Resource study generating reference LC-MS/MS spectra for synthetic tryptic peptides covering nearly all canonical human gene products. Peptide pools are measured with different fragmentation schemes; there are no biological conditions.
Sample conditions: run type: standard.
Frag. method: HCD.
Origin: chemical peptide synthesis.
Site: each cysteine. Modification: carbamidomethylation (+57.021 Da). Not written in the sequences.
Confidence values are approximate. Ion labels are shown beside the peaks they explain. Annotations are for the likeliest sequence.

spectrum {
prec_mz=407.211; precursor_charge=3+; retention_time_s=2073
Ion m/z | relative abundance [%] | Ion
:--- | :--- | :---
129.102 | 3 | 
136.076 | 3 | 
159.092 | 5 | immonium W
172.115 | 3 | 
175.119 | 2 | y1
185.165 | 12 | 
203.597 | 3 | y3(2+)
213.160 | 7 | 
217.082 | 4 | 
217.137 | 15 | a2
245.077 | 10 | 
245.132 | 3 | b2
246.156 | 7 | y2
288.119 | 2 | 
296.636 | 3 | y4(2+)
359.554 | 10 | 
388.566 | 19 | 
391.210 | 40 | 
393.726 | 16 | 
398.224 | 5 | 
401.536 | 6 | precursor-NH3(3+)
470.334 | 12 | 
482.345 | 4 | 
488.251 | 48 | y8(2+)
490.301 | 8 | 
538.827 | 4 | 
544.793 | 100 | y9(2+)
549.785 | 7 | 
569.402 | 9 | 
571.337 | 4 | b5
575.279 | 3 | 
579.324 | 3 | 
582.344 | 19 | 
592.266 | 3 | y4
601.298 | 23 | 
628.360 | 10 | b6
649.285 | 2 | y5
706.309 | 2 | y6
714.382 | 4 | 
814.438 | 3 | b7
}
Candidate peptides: {"MIRLGGWCAR": "99%"}
Modified residues: only the fixed ones
Formula: C52H86N18O12S2
Theoretical neutral mass: 1218.6114 Da
Intensity explained: 48%
Neutral mass: 1218.611 Da